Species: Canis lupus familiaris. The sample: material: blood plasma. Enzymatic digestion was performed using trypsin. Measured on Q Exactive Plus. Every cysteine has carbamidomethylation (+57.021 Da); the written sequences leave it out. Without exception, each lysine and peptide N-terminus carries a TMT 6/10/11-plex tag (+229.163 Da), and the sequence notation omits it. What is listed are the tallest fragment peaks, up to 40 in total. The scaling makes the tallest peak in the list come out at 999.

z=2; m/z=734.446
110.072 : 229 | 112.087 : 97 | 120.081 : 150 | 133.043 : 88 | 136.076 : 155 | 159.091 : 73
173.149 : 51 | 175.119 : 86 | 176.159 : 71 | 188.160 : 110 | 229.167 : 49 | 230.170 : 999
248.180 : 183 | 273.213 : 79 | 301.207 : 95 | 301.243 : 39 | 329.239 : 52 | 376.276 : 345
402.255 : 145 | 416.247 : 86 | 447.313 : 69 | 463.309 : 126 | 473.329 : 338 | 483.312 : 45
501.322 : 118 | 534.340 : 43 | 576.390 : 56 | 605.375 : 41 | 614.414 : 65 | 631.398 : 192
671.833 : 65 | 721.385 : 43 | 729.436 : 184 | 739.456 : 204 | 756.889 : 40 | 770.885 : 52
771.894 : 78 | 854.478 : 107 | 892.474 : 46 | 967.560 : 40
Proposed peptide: ATVLN[+0.9840]YLSK
How sure: confident
Other candidates: n/a
Modifications: deamidation on N5 | Formula: C62[13C]8H116N12[15N]2O19 | Theoretical neutral mass: 1466.8750 Da | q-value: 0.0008 | Protein: Alpha-2-macroglobulin (A2M, A0A8C0PDB0) | Organism: Canis lupus | Order taken from the database: none
Annotated peaks:
136.076: immonium Y
230.170: cleaved tag
273.213: a1+
301.207: b1+
376.276: y1+
402.255: b2+
463.309: y2+
473.329: a3+
483.312: b3-H2O+
501.322: b3+
576.390: y3+
614.414: b4+
729.436: b5+
739.456: y4+
854.478: y5+
967.560: y6+